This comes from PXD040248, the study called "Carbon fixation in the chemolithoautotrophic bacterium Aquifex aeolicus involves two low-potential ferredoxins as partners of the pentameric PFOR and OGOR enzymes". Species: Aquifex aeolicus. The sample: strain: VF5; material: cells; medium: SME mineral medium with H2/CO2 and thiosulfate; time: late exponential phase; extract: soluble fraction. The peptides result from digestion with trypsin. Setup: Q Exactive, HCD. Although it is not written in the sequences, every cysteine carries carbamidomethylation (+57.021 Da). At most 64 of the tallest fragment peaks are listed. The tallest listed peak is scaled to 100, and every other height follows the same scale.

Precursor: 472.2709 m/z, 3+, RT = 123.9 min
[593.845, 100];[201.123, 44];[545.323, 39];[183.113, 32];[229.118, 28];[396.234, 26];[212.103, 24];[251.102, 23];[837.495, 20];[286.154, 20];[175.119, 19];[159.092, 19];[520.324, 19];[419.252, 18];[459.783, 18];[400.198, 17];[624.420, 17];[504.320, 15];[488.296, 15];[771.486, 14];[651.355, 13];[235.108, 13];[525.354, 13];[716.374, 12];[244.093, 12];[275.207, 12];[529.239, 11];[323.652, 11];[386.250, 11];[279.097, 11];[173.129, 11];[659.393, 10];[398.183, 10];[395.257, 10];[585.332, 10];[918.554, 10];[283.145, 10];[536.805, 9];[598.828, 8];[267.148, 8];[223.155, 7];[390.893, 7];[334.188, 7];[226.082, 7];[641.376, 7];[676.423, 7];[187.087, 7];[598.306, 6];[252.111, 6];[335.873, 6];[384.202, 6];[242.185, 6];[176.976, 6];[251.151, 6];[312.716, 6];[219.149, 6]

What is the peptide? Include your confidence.
LDPNWIFVVRR (prob. 99%)

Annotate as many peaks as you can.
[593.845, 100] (y9++);[201.123, 44] (a2);[545.323, 39] (y8++);[183.113, 32] (?);[229.118, 28] (b2);[396.234, 26] (y9+++);[212.103, 24] (?);[251.102, 23] (?);[837.495, 20] (?);[286.154, 20] (?);[175.119, 19] (y1);[159.092, 19] (immonium W);[520.324, 19] (?);[419.252, 18] (?);[459.783, 18] (?);[400.198, 17] (?);[624.420, 17] (?);[504.320, 15] (?);[488.296, 15] (y7++);[771.486, 14] (?);[651.355, 13] (y10++);[235.108, 13] (?);[525.354, 13] (?);[716.374, 12] (?);[244.093, 12] (?);[275.207, 12] (?);[529.239, 11] (?);[323.652, 11] (?);[386.250, 11] (?);[279.097, 11] (?);[173.129, 11] (?);[659.393, 10] (y5-NH3);[398.183, 10] (int(PNW));[395.257, 10] (y6++);[585.332, 10] (y9-NH3++);[918.554, 10] (?);[283.145, 10] (?);[536.805, 9] (y8-NH3++);[598.828, 8] (?);[267.148, 8] (?);[223.155, 7] (?);[390.893, 7] (?);[334.188, 7] (?);[226.082, 7] (?);[641.376, 7] (?);[676.423, 7] (y5);[187.087, 7] (?);[598.306, 6] (?);[252.111, 6] (?);[335.873, 6] (?);[384.202, 6] (?);[242.185, 6] (?);[176.976, 6] (?);[251.151, 6] (?);[312.716, 6] (?);[219.149, 6] (?)